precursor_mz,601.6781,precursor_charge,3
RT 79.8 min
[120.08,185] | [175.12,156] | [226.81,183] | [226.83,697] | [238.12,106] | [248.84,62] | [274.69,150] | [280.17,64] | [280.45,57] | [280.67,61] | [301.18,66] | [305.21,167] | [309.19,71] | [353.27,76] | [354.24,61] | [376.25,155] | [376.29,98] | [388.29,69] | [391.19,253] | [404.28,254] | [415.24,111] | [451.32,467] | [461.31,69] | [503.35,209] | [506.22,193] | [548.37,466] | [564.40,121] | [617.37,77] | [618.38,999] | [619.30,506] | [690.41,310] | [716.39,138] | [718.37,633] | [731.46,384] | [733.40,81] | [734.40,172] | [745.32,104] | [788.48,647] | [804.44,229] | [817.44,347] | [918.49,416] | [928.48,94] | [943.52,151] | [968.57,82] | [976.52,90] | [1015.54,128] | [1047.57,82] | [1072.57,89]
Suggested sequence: (tmtpro)-VVDLGPTVVLDSER (99%)
Modifications: a TMTpro tag on the N-terminus | Molecular formula: C73[13C]7H136N18[15N]2O26 | Intensity explained: 54% | Bonds covered: 12 of 13 | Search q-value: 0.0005 | Protein: NADH dehydrogenase I chain G (nuoG, Q6MIR8) | Location: 111-124 | Taxon: Bdellovibrio bacteriovorus | Observed mass: 1802.012 Da | Order not shown by the fragments: S12-E13
Peak identities:
[120.08,185] (?) | [175.12,156] (y1) | [226.81,183] (?) | [226.83,697] (?) | [238.12,106] (?) | [248.84,62] (?) | [274.69,150] (?) | [280.17,64] (?) | [280.45,57] (?) | [280.67,61] (?) | [301.18,66] (?) | [305.21,167] (tag ion) | [309.19,71] (?) | [353.27,76] (?) | [354.24,61] (?) | [376.25,155] (?) | [376.29,98] (a1) | [388.29,69] (?) | [391.19,253] (y3) | [404.28,254] (b1) | [415.24,111] (?) | [451.32,467] (?) | [461.31,69] (?) | [503.35,209] (b2) | [506.22,193] (y4) | [548.37,466] (?) | [564.40,121] (?) | [617.37,77] (?) | [618.38,999] (b3) | [619.30,506] (y5) | [690.41,310] (?) | [716.39,138] (?) | [718.37,633] (y6) | [731.46,384] (b4) | [733.40,81] (?) | [734.40,172] (?) | [745.32,104] (?) | [788.48,647] (b5) | [804.44,229] (?) | [817.44,347] (y7) | [918.49,416] (y8) | [928.48,94] (?) | [943.52,151] (?) | [968.57,82] (b7-H2O) | [976.52,90] (?) | [1015.54,128] (y9) | [1047.57,82] (?) | [1072.57,89] (y10)

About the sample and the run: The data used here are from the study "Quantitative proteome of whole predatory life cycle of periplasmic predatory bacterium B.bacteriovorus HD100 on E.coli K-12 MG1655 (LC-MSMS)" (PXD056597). Derived from Bdellovibrio bacteriovorus HD100. Digestion: trypsin. MS/MS acquired on Orbitrap Fusion Lumos.